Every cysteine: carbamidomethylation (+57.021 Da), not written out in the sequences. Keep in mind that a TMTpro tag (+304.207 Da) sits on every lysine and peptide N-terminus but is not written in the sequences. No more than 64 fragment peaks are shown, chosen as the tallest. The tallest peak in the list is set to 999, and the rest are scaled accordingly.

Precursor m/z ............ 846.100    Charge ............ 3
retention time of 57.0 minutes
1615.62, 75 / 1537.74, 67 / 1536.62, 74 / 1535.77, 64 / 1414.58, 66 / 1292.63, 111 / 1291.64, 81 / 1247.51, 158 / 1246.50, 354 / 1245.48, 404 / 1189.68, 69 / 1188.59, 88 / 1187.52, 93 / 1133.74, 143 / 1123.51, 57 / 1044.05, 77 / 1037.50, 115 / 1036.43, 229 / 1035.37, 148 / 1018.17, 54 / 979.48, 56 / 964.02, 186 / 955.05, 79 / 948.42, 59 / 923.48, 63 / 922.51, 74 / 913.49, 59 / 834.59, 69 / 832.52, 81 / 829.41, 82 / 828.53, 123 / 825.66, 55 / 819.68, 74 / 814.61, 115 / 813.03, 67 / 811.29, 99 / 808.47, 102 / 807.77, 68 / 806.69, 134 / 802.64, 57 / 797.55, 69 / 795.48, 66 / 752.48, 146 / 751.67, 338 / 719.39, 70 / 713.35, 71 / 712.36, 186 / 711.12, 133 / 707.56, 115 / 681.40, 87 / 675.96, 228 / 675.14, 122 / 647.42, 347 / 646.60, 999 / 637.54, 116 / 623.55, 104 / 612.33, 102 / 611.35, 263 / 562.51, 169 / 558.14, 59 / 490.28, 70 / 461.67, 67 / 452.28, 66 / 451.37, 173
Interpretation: SDPDGGDSPLPASGGPLTCK [99%]
Modified residues: only the fixed ones
Calculated monoisotopic mass: 2535.2772 Da
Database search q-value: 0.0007
Peak labels:
1615.62, 75 = ? / 1537.74, 67 = ? / 1536.62, 74 = ? / 1535.77, 64 = ? / 1414.58, 66 = ? / 1292.63, 111 = ? / 1291.64, 81 = y10 / 1247.51, 158 = ? / 1246.50, 354 = b10 13C / 1245.48, 404 = b10 / 1189.68, 69 = ? / 1188.59, 88 = ? / 1187.52, 93 = ? / 1133.74, 143 = ? / 1123.51, 57 = y8 / 1044.05, 77 = ? / 1037.50, 115 = y7 13C / 1036.43, 229 = y7 / 1035.37, 148 = b8 / 1018.17, 54 = ? / 979.48, 56 = y6 / 964.02, 186 = ? / 955.05, 79 = ? / 948.42, 59 = b7 / 923.48, 63 = ? / 922.51, 74 = y5 / 913.49, 59 = ? / 834.59, 69 = ? / 832.52, 81 = ? / 829.41, 82 = ? / 828.53, 123 = ? / 825.66, 55 = ? / 819.68, 74 = ? / 814.61, 115 = ? / 813.03, 67 = ? / 811.29, 99 = ? / 808.47, 102 = ? / 807.77, 68 = ? / 806.69, 134 = ? / 802.64, 57 = ? / 797.55, 69 = ? / 795.48, 66 = ? / 752.48, 146 = ? / 751.67, 338 = y12(2+) / 719.39, 70 = b4 / 713.35, 71 = y3 13C / 712.36, 186 = y3 / 711.12, 133 = ? / 707.56, 115 = b12(2+) / 681.40, 87 = ? / 675.96, 228 = ? / 675.14, 122 = ? / 647.42, 347 = ? / 646.60, 999 = y10(2+) / 637.54, 116 = ? / 623.55, 104 = b10(2+) / 612.33, 102 = y2 13C / 611.35, 263 = y2 / 562.51, 169 = y8(2+) / 558.14, 59 = ? / 490.28, 70 = ? / 461.67, 67 = y5(2+) / 452.28, 66 = y1 13C / 451.37, 173 = y1

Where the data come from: Species sampled: Homo sapiens. Conditions of this sample: material: retina (macular punch inferior to fovea); mixed in multiplex: post-mortem interval 12 h and 18 h, 7 donors; fraction: high pH fraction 22% acetonitrile. Protease used: trypsin. Instrument used: Orbitrap Eclipse. Fragmentation used: CID. Fragment masses are of low resolution, good to about 0.5 m/z.